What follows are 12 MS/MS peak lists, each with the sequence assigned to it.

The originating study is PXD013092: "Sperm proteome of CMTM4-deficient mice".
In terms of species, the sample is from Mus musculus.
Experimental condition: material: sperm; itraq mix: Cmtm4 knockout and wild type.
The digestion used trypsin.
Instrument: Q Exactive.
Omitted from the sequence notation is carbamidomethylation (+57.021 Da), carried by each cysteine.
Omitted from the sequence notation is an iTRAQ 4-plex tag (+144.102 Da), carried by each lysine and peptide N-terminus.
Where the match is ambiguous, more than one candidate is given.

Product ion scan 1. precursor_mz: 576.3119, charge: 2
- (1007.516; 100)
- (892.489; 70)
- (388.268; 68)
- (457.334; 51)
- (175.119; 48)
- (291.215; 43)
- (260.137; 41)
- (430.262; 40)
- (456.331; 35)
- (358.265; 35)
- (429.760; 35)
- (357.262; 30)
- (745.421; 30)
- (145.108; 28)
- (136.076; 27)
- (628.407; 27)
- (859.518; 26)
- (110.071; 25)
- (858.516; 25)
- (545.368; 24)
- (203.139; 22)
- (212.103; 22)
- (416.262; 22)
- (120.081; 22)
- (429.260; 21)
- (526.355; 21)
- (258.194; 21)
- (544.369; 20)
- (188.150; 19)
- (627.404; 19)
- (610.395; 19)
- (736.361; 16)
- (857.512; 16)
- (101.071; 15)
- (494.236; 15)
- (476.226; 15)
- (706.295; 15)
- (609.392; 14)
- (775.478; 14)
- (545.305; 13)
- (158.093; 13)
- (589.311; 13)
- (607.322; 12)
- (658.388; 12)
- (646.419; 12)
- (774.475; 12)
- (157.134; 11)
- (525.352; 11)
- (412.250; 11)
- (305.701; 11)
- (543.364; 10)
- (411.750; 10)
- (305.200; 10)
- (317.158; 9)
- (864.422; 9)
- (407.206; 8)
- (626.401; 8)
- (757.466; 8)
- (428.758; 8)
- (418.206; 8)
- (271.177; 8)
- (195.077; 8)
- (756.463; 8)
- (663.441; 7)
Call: DFSLEQLR [0.99]
Precursor mass error: -1.0 ppm; Explained intensity: 29%; Backbone bonds with an ion: 7 of 7; Order taken from the database: none
Ions assigned:
y1: 175.119
y3: 416.262
y4: 545.305
y5: 658.388
y6: 745.421
y7: 892.489
b1: 260.137
b2: 407.206
b3: 494.236
b4: 607.322
b5: 736.361
b6: 864.422
y1-NH3: 158.093
y2-NH3: 271.177
b3-H2O: 476.226
b4-H2O: 589.311
immonium Q: 101.071
immonium F: 120.081
intact tag: 145.108

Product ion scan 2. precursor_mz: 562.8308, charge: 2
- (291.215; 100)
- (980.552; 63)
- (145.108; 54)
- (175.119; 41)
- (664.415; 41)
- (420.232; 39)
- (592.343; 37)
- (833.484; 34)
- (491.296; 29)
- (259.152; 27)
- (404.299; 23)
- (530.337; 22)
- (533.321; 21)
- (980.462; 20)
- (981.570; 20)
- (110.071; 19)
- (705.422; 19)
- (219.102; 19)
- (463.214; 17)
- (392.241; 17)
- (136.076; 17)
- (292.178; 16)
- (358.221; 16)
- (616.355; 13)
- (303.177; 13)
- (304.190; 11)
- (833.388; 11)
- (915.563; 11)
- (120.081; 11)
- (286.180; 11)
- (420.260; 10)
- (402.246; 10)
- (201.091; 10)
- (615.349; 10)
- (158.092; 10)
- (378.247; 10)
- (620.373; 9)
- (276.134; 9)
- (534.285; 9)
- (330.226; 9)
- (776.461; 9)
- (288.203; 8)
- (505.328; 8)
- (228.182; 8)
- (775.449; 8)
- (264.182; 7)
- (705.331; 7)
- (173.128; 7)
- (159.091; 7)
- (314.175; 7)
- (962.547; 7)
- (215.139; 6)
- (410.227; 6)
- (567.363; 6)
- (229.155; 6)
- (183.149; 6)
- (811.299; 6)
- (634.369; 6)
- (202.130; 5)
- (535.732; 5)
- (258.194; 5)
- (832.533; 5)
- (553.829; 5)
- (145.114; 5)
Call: FGALTAEK [0.99]
Precursor mass error: -0.9 ppm; Explained intensity: 43%; Backbone bonds with an ion: 7 of 7; Order taken from the database: none
Ions assigned:
y1: 291.215
y2: 420.260
y3: 491.296
y4: 592.343
y5: 705.422
y6: 776.461
y7: 833.484
b1: 292.178
b3: 420.232
b4: 533.321
b5: 634.369
y2-H2O: 402.246
b5-H2O: 616.355
a1: 264.182
a3: 392.241
a4: 505.328
precursor-H2O(2+): 553.829
immonium F: 120.081
intact tag: 145.108

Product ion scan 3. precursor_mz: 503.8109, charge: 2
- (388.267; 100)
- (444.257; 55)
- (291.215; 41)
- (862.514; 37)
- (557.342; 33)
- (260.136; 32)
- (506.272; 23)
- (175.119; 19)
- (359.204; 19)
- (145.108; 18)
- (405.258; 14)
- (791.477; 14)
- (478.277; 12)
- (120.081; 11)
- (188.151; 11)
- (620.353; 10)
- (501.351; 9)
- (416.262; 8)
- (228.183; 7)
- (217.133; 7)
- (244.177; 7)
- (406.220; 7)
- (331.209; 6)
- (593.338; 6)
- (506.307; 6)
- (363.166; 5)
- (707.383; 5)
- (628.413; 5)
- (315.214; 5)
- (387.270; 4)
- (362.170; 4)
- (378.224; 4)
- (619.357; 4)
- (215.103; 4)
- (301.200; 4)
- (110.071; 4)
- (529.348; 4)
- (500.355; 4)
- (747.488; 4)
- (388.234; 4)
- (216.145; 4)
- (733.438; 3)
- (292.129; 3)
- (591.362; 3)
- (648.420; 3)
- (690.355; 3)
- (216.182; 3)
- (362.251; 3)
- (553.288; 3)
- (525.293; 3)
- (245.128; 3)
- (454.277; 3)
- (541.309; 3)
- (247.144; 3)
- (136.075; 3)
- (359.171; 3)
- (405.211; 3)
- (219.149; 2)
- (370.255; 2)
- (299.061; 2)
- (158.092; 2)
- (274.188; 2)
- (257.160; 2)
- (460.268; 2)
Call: AYQILVR [0.90]
Precursor mass error: -2.0 ppm; Explained intensity: 16%; Backbone bonds with an ion: 6 of 6; Order taken from the database: none
Ions assigned:
y1: 175.119
y2: 274.188
y3: 387.270
y4: 500.355
y5: 628.413
y6: 791.477
b1: 216.145
b4: 620.353
b5: 733.438
y1-NH3: 158.092
y2-NH3: 257.160
a1: 188.151
immonium Y: 136.075
intact tag: 145.108

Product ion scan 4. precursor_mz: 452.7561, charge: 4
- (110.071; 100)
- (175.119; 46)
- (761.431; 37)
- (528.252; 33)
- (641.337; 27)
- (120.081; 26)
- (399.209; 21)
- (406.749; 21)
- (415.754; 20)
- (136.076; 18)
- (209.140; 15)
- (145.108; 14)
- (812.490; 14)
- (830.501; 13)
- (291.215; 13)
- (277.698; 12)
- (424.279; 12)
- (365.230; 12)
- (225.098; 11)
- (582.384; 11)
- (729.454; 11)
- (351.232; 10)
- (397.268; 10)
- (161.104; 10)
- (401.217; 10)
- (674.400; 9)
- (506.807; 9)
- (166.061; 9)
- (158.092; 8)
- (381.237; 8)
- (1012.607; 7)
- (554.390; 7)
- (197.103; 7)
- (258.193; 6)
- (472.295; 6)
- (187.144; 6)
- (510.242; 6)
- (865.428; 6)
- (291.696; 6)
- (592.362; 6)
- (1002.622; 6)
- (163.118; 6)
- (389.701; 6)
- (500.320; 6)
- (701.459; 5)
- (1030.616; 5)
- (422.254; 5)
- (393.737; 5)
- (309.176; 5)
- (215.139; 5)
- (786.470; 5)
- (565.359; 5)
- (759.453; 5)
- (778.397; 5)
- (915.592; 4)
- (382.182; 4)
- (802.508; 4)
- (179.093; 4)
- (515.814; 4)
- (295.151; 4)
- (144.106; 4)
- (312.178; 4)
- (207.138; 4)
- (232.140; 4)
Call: RLPAFTLSHLESHR [0.99]
Precursor mass error: -1.2 ppm; Explained intensity: 69%; Backbone bonds with an ion: 10 of 13; Order taken from the database: R1-A4
Ions assigned:
y1: 175.119
y2: 312.178
y3: 399.209
y4: 528.252
y5: 641.337
y6: 778.397
y6(2+): 389.701
y7: 865.428
b4: 582.384
b4(2+): 291.696
b5: 729.454
b5(2+): 365.230
b6: 830.501
b6(2+): 415.754
b7(2+): 472.295
b8: 1030.616
b8(2+): 515.814
y1-NH3: 158.092
y2-NH3: 295.151
y3-NH3: 382.182
y4-H2O: 510.242
b2-NH3: 397.268
b4-NH3: 565.359
b6-H2O: 812.490
b6-H2O(2+): 406.749
b8-H2O: 1012.607
b8-H2O(2+): 506.807
a4: 554.390
a5: 701.459
a6: 802.508
a8: 1002.622
internal TL-CO: 187.144
internal SH-CO: 197.103
internal TL: 215.139
internal SH: 225.098
immonium H: 110.071
immonium F: 120.081
intact tag: 145.108

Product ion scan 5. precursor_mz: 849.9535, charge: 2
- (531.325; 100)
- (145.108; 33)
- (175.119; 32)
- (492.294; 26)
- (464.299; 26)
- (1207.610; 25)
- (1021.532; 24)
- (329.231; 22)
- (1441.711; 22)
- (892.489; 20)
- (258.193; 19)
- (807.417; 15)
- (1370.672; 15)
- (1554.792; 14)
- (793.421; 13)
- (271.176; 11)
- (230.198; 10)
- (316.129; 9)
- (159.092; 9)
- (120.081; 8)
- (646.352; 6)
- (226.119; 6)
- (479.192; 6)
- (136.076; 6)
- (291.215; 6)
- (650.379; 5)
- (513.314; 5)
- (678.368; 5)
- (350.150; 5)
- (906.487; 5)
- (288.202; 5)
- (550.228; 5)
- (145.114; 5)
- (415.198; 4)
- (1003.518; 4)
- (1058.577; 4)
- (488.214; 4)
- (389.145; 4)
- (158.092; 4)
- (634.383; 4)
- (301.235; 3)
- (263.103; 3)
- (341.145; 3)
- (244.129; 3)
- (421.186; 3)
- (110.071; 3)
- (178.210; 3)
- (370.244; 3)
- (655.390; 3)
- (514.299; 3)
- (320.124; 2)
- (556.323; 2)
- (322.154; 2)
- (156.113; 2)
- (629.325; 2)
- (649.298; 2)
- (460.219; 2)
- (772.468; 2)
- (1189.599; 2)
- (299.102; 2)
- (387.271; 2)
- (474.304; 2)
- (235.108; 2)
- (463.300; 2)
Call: IAYWEVFDGSVIR [0.99]
Precursor mass error: +1.5 ppm; Explained intensity: 89%; Backbone bonds with an ion: 12 of 12; Order taken from the database: none
Ions assigned:
y1: 175.119
y2: 288.202
y3: 387.271
y4: 474.304
y5: 531.325
y6: 646.352
y7: 793.421
y8: 892.489
y9: 1021.532
y10: 1207.610
y11: 1370.672
y12: 1441.711
b1: 258.193
b2: 329.231
b3: 492.294
b4: 678.368
b5: 807.417
b6: 906.487
y1-NH3: 158.092
y2-NH3: 271.176
y3-NH3: 370.244
y5-H2O: 513.314
y5-NH3: 514.299
y6-NH3: 629.325
y9-H2O: 1003.518
y10-H2O: 1189.599
a1: 230.198
a2: 301.235
a3: 464.299
a4: 650.379
internal GSV-H2O: 226.119
internal AY: 235.108
internal GSV: 244.129
internal FD: 263.103
internal WE: 316.129
internal FDG: 320.124
internal YW-CO: 322.154
internal YW: 350.150
internal WEV: 415.198
internal AYW: 421.186
internal YWE: 479.192
internal AYWE: 550.228
immonium F: 120.081
immonium Y: 136.076
immonium W: 159.092
intact tag: 145.108

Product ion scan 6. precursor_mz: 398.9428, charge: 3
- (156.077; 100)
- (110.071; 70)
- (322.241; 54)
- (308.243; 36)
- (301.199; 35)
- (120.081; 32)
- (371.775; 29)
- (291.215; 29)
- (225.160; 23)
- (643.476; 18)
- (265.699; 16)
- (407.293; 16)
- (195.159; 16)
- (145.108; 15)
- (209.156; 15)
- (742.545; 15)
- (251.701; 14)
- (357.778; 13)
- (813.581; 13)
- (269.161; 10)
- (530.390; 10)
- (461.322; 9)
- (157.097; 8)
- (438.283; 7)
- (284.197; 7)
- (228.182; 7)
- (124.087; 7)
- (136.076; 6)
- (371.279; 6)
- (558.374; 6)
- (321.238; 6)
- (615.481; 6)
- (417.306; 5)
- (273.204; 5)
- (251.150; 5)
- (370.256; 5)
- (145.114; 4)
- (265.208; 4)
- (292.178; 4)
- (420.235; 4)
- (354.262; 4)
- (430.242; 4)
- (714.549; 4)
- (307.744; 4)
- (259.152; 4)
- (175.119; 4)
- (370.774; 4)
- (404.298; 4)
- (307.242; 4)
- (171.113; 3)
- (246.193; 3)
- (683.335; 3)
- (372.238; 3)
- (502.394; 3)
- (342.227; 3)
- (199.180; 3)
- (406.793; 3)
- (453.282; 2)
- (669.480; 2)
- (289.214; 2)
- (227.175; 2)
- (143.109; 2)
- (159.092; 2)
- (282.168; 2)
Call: KLLVALLH [0.99]
Precursor mass error: -3.2 ppm; Explained intensity: 55%; Backbone bonds with an ion: 7 of 7; Order taken from the database: none
Ions assigned:
y1: 156.077
y2: 269.161
y4: 453.282
b1: 417.306
b1(2+): 209.156
b2: 530.390
b2(2+): 265.699
b3: 643.476
b3(2+): 322.241
b4: 742.545
b4(2+): 371.775
b5: 813.581
b5(2+): 407.293
y2-H2O: 251.150
a2: 502.394
a3: 615.481
a4: 714.549
internal VA: 171.113
internal LL-CO: 199.180
internal LL: 227.175
internal LVA: 284.197
immonium H: 110.071
intact tag: 145.108

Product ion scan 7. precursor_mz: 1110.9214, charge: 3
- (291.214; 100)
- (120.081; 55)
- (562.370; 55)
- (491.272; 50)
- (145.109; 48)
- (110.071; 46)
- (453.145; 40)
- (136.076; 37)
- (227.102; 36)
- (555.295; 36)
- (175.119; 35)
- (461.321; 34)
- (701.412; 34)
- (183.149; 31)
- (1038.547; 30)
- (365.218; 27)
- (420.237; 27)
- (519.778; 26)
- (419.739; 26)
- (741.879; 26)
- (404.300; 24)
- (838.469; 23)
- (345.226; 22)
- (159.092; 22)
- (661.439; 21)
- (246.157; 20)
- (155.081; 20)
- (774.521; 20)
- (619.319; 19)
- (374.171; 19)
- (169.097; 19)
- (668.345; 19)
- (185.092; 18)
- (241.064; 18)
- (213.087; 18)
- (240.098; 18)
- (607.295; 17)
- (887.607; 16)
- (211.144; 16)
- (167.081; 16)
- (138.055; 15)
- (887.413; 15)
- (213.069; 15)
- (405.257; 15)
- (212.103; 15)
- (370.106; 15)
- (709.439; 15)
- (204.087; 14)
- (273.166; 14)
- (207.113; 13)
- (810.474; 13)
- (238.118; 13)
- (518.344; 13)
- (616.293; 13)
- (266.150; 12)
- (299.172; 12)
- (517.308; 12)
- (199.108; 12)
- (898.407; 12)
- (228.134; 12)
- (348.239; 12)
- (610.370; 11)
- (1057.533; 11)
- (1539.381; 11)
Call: QFAPIHAEAPEFIEM(+15.99)SVEQEILVTGIK [0.99]
Precursor mass error: -1.1 ppm; Explained intensity: 60%; Backbone bonds with an ion: 16 of 26; Order taken from the database: P4-I5, A7-E8, P10-E11, I13-E20
Ions assigned:
y1: 291.214
y2: 404.300
y3: 461.321
y4: 562.370
y5: 661.439
y6: 774.521
y7: 887.607
b1: 273.166
b2: 420.237
b3: 491.272
b5: 701.412
b6: 838.469
b6(2+): 419.739
b8: 1038.547
b8(2+): 519.778
b9(2+): 555.295
b11(2+): 668.345
b12(2+): 741.879
a6: 810.474
internal AP: 169.097
internal PI-CO: 183.149
internal PE-CO: 199.108
internal PI: 211.144
internal PE: 227.102
internal PEF: 374.171
internal PIHAEA: 619.319
immonium H: 110.071
immonium F: 120.081
intact tag: 145.109

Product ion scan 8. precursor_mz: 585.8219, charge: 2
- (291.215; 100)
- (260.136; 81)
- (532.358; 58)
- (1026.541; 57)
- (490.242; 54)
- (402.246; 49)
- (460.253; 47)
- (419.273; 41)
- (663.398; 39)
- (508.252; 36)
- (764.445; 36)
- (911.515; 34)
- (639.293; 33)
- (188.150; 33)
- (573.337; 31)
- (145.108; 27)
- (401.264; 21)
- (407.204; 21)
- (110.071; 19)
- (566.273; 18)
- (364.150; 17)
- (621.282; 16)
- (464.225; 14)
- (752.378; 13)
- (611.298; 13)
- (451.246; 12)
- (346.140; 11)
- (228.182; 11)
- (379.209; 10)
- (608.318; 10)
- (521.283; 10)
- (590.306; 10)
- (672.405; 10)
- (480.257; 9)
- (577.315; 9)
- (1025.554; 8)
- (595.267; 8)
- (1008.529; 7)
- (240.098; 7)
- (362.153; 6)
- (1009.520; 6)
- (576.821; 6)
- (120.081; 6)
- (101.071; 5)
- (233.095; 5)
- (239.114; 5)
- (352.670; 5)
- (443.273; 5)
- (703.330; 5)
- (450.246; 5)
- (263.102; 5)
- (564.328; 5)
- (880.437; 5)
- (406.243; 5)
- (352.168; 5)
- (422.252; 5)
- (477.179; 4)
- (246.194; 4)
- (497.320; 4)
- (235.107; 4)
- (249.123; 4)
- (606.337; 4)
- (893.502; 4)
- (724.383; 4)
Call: DFTMLQK [0.99]
Precursor mass error: -5.6 ppm; Explained intensity: 64%; Backbone bonds with an ion: 6 of 6; Order taken from the database: none
Ions assigned:
y1: 291.215
y2: 419.273
y3: 532.358
y4: 663.398
y5: 764.445
y6: 911.515
b1: 260.136
b2: 407.204
b3: 508.252
b4: 639.293
b5: 752.378
b6: 880.437
y2-H2O: 401.264
y2-NH3: 402.246
y6-H2O: 893.502
b3-H2O: 490.242
b4-H2O: 621.282
a2: 379.209
a3: 480.257
a4: 611.298
a5: 724.383
precursor-H2O(2+): 576.821
precursor-NH3(2+): 577.315
internal TM: 233.095
internal FT: 249.123
immonium Q: 101.071
immonium F: 120.081
intact tag: 145.108

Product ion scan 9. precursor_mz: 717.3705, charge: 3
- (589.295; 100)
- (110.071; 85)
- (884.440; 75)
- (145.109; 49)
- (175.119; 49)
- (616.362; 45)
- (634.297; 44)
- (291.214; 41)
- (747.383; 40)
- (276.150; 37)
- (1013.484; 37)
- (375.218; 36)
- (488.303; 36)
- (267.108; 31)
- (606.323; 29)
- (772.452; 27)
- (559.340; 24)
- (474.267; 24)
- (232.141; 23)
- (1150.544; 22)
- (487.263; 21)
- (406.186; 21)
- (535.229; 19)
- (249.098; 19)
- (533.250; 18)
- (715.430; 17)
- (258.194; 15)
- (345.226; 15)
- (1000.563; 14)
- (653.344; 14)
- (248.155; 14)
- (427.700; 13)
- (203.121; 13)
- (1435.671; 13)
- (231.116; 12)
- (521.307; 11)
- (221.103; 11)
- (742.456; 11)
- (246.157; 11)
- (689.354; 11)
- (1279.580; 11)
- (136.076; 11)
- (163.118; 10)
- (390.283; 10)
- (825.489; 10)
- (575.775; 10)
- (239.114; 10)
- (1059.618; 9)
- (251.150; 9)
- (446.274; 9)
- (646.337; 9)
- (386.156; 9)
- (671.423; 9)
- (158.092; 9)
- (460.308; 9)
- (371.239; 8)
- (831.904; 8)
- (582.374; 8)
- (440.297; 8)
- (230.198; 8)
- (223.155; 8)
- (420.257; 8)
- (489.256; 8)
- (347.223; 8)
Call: MVLAGVGVEHEHLVECAR [0.99]
Precursor mass error: +0.1 ppm; Explained intensity: 62%; Backbone bonds with an ion: 17 of 17; Order taken from the database: none
Ions assigned:
y1: 175.119
y2: 246.157
y3: 406.186
y4: 535.229
y5: 634.297
y6: 747.383
y7: 884.440
y8: 1013.484
y9: 1150.544
y9(2+): 575.775
y10: 1279.580
y12: 1435.671
y15(2+): 831.904
b1: 276.150
b2: 375.218
b3: 488.303
b4: 559.340
b5: 616.362
b6: 715.430
b7: 772.452
b9: 1000.563
y1-NH3: 158.092
a1: 248.155
a2: 347.223
a3: 460.308
internal HL-CO: 223.155
internal EH-CO: 239.114
internal EH-H2O: 249.098
internal HL: 251.150
internal EH: 267.108
immonium H: 110.071
intact tag: 145.109

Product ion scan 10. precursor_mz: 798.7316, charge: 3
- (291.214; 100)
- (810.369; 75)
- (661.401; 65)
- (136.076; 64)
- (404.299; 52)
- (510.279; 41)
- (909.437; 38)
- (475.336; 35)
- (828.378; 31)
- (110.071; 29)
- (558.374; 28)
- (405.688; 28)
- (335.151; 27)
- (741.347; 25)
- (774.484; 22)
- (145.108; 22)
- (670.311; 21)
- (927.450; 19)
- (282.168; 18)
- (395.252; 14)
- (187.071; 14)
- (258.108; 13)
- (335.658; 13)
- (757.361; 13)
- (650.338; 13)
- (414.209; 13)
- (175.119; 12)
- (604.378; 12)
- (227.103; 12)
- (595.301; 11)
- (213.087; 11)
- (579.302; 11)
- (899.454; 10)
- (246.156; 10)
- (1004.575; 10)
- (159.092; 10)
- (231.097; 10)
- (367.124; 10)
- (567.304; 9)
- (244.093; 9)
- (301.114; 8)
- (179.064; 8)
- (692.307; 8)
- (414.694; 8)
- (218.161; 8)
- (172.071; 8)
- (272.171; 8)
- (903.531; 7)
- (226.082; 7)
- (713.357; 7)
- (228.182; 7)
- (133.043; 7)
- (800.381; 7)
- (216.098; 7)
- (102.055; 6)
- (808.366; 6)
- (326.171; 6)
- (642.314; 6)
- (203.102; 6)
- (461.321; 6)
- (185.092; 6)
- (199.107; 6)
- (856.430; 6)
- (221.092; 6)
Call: HIDCASVYGNETEIGEALK [0.99]
Precursor mass error: -2.0 ppm; Explained intensity: 78%; Backbone bonds with an ion: 15 of 18; Order taken from the database: Y8-E11
Ions assigned:
y1: 291.214
y2: 404.299
y3: 475.336
y4: 604.378
y5: 661.401
y6: 774.484
y7: 903.531
y8: 1004.575
b1: 282.168
b2: 395.252
b3: 510.279
b4: 670.311
b4(2+): 335.658
b5: 741.347
b6: 828.378
b6(2+): 414.694
b7: 927.450
b6-H2O: 810.369
b6-H2O(2+): 405.688
b7-H2O: 909.437
a4: 642.314
a5: 713.357
a6: 800.381
a7: 899.454
internal GN: 172.071
internal GE: 187.071
internal ET-CO: 203.102
internal ET-H2O: 213.087
internal NE-CO: 216.098
internal YG: 221.092
internal NE-H2O: 226.082
internal ET: 231.097
internal NE: 244.093
internal GEA: 258.108
internal GNE: 301.114
immonium E: 102.055
immonium H: 110.071
immonium C(cam): 133.043
immonium Y: 136.076
intact tag: 145.108

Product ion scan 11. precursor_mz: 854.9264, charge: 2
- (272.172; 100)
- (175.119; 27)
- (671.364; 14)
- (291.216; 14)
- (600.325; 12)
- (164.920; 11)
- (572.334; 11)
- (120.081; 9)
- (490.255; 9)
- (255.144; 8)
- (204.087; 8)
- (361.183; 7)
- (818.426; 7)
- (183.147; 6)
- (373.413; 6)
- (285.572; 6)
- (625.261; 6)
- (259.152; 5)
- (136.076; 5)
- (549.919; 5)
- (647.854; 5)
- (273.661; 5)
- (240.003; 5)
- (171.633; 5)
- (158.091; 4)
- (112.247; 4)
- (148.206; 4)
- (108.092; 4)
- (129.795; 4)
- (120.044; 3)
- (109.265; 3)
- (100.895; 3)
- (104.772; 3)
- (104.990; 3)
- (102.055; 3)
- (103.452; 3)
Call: GGPPFAFVEFEDPR [0.90]
Precursor mass error: +0.2 ppm; Explained intensity: 60%; Backbone bonds with an ion: 6 of 13; Order taken from the database: G1-G2, P3-F5, V8-D12
Ions assigned:
y1: 175.119
y2: 272.172
b2: 259.152
b5: 600.325
b6: 671.364
b7: 818.426
y1-NH3: 158.091
y2-NH3: 255.144
a5: 572.334
immonium E: 102.055
immonium F: 120.081

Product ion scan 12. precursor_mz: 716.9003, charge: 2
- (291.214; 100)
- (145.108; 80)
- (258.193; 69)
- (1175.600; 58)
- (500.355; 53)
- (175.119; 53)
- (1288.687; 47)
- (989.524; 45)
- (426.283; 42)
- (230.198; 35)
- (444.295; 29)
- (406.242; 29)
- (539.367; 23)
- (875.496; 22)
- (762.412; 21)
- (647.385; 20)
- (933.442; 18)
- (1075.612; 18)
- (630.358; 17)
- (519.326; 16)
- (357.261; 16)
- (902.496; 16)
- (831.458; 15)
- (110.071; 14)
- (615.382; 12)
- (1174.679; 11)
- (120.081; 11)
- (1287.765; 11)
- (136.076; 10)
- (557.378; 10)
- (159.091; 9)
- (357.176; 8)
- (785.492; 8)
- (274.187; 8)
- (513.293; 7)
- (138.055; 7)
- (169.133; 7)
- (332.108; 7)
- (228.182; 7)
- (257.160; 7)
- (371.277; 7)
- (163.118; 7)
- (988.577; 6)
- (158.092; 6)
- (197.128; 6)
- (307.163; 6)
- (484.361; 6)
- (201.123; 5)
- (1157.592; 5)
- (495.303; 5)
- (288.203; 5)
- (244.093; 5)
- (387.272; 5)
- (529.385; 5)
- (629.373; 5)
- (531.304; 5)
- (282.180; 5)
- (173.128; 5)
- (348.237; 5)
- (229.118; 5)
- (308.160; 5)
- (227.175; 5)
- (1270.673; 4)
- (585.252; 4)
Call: LWSASEDLLVR [0.99]
Precursor mass error: +1.2 ppm; Explained intensity: 46%; Backbone bonds with an ion: 9 of 10; Order taken from the database: S5-E6
Ions assigned:
y1: 175.119
y2: 274.187
y3: 387.272
y4: 500.355
y5: 615.382
y7: 831.458
y8: 902.496
y9: 989.524
y10: 1175.600
b1: 258.193
b3: 531.304
b7: 933.442
y1-NH3: 158.092
y2-NH3: 257.160
y10-H2O: 1157.592
b3-H2O: 513.293
a1: 230.198
internal SED: 332.108
immonium W: 159.091
intact tag: 145.108